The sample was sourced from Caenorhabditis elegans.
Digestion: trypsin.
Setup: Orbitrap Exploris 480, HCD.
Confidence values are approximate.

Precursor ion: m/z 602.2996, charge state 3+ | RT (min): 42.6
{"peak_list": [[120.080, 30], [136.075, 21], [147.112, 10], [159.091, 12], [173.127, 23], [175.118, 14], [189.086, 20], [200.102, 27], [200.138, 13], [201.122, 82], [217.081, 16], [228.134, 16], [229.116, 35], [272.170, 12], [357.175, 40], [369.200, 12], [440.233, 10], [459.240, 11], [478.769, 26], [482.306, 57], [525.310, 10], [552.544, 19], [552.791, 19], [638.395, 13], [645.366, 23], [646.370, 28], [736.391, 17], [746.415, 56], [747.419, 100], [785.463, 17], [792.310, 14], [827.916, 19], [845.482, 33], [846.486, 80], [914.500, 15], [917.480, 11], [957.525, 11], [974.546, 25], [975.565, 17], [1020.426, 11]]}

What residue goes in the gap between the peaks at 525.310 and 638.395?
The gap comes to 113.085. The residue that fits is leucine or isoleucine (L/I), residue mass 113.084.

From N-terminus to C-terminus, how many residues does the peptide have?
The peptide has 15 residues.

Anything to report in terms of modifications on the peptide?
No, none to report.

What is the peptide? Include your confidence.
SESTHSYVEFLQHLK 99%

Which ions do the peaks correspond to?
147.11: y1
525.31: y4
638.40: y5
785.46: y6
914.50: y7
217.08: b2
792.31: b7
1020.43: b9
189.09: a2
120.08: imm(F)
136.08: imm(Y)

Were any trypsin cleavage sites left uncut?
The peptide contains none.

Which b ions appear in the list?
b2, b7 and b9.

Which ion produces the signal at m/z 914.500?
The peak at m/z 914.500 is assigned to y7, which represents the last 7 residues (EFLQHLK), charge 1+.

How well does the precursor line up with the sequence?
Calculation gives m/z 602.3003, hence an error of -1.2 ppm.